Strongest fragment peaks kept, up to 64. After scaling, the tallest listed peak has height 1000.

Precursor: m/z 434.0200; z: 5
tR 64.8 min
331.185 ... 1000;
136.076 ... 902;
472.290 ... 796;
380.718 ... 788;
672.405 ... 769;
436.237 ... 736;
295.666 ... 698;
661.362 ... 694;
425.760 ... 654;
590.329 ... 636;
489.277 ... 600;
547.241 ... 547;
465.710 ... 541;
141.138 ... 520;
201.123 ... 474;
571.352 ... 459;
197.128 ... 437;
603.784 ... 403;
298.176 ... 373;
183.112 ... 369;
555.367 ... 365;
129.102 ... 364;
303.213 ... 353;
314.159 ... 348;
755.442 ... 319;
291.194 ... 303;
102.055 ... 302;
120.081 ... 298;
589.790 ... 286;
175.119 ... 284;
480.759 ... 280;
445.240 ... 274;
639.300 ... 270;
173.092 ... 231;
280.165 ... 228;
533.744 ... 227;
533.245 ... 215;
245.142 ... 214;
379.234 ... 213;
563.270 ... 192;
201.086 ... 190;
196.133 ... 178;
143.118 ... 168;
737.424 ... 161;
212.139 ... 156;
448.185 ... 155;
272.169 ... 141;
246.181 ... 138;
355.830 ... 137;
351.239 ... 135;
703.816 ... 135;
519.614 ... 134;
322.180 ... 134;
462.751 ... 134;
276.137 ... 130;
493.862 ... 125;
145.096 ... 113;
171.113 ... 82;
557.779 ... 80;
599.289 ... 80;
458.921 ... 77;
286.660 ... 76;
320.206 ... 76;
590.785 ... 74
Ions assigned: y1 +R at 175.119; y2 +K at 303.213; y4 +GE at 489.277; y4^2 at 245.142; y5 +T at 590.329; y5^2 at 295.666; y6 +A at 661.362; y6^2 at 331.185; y7^2 +V at 380.718; y8^2 +E at 445.240; y9^2 +A at 480.759; b2 +M[+15.9949]K at 276.137; b4 +GD at 448.185; b7^2 +YYR at 465.710; b8^2 +Y at 547.241; b9^2 +L at 603.784; b10^2 +A at 639.300; y5-H2O^2 at 286.660; y6-H2O^2 at 322.180; y8-H2O^2 at 436.237; b2-CH4SO at 212.139; int. VA-CO at 143.118; int. AT-CO at 145.096; int. VA at 171.113; int. AT at 173.092; int. AE at 201.086; imm. E at 102.055; imm. Y at 136.076
Assignment: M[+15.9949]KGDYYRYLAEVATGEKR
Reliability: 0.99
Alternative assignments: none found
Modified residues: oxidation on M1 | Calculated mass: 2165.0575 Da | Protein: 14-3-3 protein gamma (YWHAG, P61981) | Location: 126-143 | Precursor neutral mass: 2165.064 Da | Residues whose order the peaks leave open: M1-K2, G3-D4, Y5-R7, G15-E16

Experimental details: Source organism: Homo sapiens. Conditions of this sample: clinical group: acute myeloid leukemia; method: Q Exactive LC-MS/MS. Proteins were proteolysed with trypsin. Fragmentation: HCD.